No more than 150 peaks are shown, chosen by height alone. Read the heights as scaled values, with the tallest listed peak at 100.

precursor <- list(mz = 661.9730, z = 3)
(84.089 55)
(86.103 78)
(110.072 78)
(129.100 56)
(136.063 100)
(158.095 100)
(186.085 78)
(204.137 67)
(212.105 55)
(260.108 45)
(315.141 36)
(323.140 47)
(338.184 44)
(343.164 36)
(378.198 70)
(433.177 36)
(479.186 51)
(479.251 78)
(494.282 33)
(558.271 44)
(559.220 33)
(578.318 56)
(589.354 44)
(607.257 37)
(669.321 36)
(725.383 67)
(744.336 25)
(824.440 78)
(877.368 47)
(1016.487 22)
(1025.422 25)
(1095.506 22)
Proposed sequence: NAEPNSSATQC(+57.02)VFVTSSGK (90%)
PTMs: carbamidomethylation on C11; Chemical formula: C81H130N24O32S; Precursor error: -1.6 ppm; Intensity explained: 37%; Taxon: Bacillus subtilis; Measured neutral mass: 1982.897 Da; Residues whose order the peaks leave open: N1-A2, E3-C11, G18-K19
What each peak is: 204.137 y2, 378.198 y4, 479.251 y5, 578.318 y6, 725.383 y7, 824.440 y8, 186.085 b2, 1095.506 y10-NH3, 158.095 a2

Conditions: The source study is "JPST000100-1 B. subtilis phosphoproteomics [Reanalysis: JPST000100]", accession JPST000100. Organism: Bacillus subtilis. The sample: extract: phosphopeptide enrichment. Digestion of the proteins employed trypsin. Tandem mass spectra were obtained on TripleTOF 5600.